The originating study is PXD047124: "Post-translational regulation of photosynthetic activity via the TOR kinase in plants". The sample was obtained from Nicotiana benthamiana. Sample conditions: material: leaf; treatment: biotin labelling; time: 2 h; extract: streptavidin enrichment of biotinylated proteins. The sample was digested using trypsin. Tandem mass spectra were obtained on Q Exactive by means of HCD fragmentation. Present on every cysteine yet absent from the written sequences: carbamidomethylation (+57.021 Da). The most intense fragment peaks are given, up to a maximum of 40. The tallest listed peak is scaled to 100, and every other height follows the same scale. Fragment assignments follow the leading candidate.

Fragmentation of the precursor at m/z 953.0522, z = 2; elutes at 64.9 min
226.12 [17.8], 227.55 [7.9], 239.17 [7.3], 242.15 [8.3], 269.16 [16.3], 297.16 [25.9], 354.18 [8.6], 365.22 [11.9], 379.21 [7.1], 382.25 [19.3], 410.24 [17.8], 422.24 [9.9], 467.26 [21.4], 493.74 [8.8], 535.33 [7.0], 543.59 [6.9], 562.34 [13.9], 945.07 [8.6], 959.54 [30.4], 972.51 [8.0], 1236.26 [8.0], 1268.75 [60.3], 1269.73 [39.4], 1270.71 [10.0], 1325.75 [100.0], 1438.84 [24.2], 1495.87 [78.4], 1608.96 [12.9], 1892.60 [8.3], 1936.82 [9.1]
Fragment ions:
y12	1325.75
y13 +L	1438.84
y14 +G	1495.87
b4	410.24
b5 +G	467.26
b6-H2O	562.34
a4	382.25
int. PQ	226.12
int. LQ	242.15
Ranked matches:
1. ALPQGLAALLQKVEP[Oxidation]ANR - 30%
2. something unlisted - 70%